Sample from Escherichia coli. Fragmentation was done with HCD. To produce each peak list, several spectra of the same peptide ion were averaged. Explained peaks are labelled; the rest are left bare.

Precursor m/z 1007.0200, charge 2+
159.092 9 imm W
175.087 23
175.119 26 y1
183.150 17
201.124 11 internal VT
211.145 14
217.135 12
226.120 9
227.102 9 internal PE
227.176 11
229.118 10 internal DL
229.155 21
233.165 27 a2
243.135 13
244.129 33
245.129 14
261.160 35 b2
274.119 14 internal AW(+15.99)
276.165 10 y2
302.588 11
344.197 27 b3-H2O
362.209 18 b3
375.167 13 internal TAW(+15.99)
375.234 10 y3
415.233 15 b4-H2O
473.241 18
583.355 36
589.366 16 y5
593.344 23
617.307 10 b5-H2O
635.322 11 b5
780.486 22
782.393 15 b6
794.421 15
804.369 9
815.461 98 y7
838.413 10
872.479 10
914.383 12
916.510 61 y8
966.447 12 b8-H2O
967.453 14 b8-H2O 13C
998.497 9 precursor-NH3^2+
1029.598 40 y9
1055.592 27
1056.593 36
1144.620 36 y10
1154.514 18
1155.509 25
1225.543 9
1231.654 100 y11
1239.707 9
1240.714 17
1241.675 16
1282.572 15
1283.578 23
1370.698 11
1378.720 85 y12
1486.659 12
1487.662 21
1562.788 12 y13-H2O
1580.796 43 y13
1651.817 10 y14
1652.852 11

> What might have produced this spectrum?
LFTAW(+15.99)FSDLTPETLVTR
Estimated confidence: confident, 99%

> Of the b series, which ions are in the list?
b2, b3, b5 and b6.

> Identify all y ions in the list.
y1, y2, y3, y5, y7, y8, y9, y10, y11, y12, y13 and y14.

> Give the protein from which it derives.
Glutathione synthetase (gshB, P04425), residues 126 to 142.